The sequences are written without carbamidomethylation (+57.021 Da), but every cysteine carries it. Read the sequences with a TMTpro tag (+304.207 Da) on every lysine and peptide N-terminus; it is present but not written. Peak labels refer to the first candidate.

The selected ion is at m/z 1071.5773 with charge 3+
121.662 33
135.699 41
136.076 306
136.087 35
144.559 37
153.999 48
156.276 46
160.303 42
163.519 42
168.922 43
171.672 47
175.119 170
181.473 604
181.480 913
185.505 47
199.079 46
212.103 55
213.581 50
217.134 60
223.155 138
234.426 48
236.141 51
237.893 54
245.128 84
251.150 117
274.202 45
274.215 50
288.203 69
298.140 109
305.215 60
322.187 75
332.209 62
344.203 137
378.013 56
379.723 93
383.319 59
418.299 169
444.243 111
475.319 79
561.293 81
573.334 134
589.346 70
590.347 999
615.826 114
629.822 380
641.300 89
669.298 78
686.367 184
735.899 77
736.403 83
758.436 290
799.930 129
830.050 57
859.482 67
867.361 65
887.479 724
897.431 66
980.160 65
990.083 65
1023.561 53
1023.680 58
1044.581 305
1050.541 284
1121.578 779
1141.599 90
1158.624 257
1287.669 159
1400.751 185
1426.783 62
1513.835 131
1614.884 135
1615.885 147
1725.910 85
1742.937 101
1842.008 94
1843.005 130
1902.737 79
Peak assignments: y1 at 175.119 | y2 at 288.203 | y5 at 573.334 | y9 at 1044.581 | y10 at 1158.624 | y11 at 1287.669 | y12 at 1400.751 | y13 at 1513.835 | y14 at 1614.884 | y15 at 1742.937 | y16 at 1842.008 | b1 at 418.299 | b2 at 475.319 | b3 at 590.347 | b5 at 758.436 | b6 at 887.479 | b7 at 1050.541 | b8 at 1121.578 | b9 2+ at 629.822 | b10 2+ at 686.367 | b11 2+ at 735.899 | b12 2+ at 799.930 | y10-NH3 at 1141.599 | y15-NH3 at 1725.910 | a6 at 859.482 | int. NP at 212.103 | int. PF-CO at 217.134 | int. HL-CO at 223.155 | int. PF at 245.128 | int. HL at 251.150 | int. PAE at 298.140 | int. AHL at 322.187 | int. PAEYAH at 669.298 | Y immonium at 136.076 | tag ion at 305.215 | b11 2+ isotope at 736.403 | y14 isotope at 1615.885 | y16 isotope at 1843.005
Possible sequences:
  LGDPAEYAHLVQTIIENPFLNGEVIR 99%
PTMs: only the fixed ones
Molecular formula: C140[13C]7H231N35[15N]2O43
Calculated mass: 3211.7202 Da
Error: -3.2 ppm
Explained intensity: 67%
Backbone bonds with an ion: 19 of 25
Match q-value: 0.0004
Source protein: 3-hydroxyacyl-CoA dehydrogenase type-2 (Hsd17b10, O08756)
Position in protein: 227-252
Protein's organism: Mus musculus
Residues whose order the peaks leave open: P4-A5, P18-N21, G22-V24

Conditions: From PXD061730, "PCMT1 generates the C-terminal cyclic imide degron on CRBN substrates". The study covers Homo sapiens and Mus musculus. Conditions of this sample: run type: fraction series; material: hippocampus; tmt channels: wild type and Crbn knockout mice (4 each); fraction: 7. Proteins were cut into peptides with trypsin. MS/MS on Orbitrap Eclipse, fragmentation by HCD.